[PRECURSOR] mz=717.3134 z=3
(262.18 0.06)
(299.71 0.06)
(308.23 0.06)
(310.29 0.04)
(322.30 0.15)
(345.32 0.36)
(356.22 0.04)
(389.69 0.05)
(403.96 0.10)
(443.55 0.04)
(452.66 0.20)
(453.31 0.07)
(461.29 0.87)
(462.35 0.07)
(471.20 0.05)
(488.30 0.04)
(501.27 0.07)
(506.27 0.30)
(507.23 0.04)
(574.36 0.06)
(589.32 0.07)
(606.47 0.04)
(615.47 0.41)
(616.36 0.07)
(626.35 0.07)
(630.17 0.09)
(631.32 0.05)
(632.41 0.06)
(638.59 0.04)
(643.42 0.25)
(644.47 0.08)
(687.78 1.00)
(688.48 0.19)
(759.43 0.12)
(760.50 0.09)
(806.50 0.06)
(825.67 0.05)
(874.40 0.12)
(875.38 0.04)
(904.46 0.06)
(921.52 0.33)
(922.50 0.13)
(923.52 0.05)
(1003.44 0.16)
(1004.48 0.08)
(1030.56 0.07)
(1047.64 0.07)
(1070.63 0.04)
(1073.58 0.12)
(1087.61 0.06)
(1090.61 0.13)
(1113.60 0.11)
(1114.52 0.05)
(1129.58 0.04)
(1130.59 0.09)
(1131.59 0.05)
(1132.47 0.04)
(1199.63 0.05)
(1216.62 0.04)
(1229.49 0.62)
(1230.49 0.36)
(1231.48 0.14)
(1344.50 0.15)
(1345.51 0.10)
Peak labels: 322.30 [b3^2+]; 403.96 [b4^2+]; 461.29 [b5^2+]; 488.30 [b2-H2O]; 501.27 [y3]; 506.27 [b2]; 507.23 [b2 iso1]; 574.36 [b7^2+]; 615.47 [y9^2+ or a3]; 626.35 [b3-NH3]; 643.42 [b3]; 644.47 [b3 iso1]; 687.78 [b9-NH3^2+ or b9-H2O^2+]; 759.43 [y5]; 806.50 [b4]; 874.40 [y6]; 875.38 [y6 iso1]; 904.46 [b5-NH3]; 921.52 [b5]; 922.50 [b5 iso1]; 1003.44 [y7]; 1004.48 [y7 iso1]; 1129.58 [b7-H2O]; 1130.59 [b7-NH3]; 1131.59 [b7-NH3 iso1]; 1229.49 [y9]; 1230.49 [y9 iso1]; 1344.50 [y10]; 1345.51 [y10 iso1]
What it could be:
#1 (itraq8)-SNHYDPEEDEEYYR	99%
PTMs: an iTRAQ 8-plex tag on the N-terminus
Matched intensity: 68%
Protein match: Tight junction protein ZO-1 (Tjp1, A0A0G2K2P5)
Protein positions: 1342-1355
Order taken from the database: S1-N2, P6-E7, Y12-R14

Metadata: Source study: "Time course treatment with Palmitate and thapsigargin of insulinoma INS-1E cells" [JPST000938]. The sample originates from Rattus rattus. The sample: material: INS-1E insulinoma cells; strain: INS-1E. Protein digestion was performed with trypsin. Run on LTQ Orbitrap Velos, fragmented with CID. Fragment m/z values are accurate only to about 0.5.